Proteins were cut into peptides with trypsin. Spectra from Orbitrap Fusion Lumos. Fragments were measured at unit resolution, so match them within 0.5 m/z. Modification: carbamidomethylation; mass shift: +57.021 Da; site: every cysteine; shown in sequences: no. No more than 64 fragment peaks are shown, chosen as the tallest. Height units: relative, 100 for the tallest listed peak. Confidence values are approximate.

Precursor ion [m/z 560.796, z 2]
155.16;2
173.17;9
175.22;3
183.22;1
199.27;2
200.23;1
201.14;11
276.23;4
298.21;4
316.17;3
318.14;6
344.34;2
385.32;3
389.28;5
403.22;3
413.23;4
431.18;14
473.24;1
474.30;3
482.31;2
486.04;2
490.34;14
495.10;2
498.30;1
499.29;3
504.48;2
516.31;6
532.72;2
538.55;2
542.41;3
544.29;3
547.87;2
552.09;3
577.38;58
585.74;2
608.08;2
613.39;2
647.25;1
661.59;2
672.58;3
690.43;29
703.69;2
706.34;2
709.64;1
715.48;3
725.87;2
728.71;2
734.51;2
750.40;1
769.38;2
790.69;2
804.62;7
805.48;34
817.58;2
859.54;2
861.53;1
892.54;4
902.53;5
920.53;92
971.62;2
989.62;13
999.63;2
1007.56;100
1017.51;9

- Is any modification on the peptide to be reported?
  None.

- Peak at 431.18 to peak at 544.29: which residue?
  They sit 113.11 apart, and that matches leucine or isoleucine (L/I) (residue mass 113.08).

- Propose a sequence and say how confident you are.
  LSDDLSTLTR (very high, 99%)

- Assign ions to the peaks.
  {"1007.56": "y9", "920.53": "y8", "577.38": "y5", "805.48": "y7", "690.43": "y6", "490.34": "y4", "431.18": "b4", "989.62": "y9-18", "201.14": "b2", "173.17": "a2", "516.31": "a5", "389.28": "y3", "902.53": "y8-18", "298.21": "b3-18", "276.23": "y2", "413.23": "b4-18", "316.17": "b3", "544.29": "b5", "672.58": "y6-18", "175.22": "y1"}